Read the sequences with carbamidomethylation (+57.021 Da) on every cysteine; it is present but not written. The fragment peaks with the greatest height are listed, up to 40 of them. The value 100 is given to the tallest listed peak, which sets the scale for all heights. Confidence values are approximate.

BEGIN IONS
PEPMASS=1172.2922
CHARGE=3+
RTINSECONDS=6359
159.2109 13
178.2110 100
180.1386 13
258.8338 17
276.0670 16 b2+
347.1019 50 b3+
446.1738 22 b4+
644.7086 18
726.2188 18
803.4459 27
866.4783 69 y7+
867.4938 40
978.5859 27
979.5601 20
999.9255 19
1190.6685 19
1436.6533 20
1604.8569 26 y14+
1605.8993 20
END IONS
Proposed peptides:
1. CDAVLCTLPLGVLK[GG]QQPPAVQFVPPLPEWK (prob. 60%)

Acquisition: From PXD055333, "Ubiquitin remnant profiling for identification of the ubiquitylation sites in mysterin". Species sampled: Homo sapiens. Conditions of this sample: strain: HEK293T; material: cells; genotype: mysterin RING finger mutant (H4014N) overexpression; extract: K-ε-GG ubiquitin remnant peptide enrichment. The proteins underwent trypsin digestion. Fragmentation was carried out by HCD, with Orbitrap Fusion Lumos as the instrument.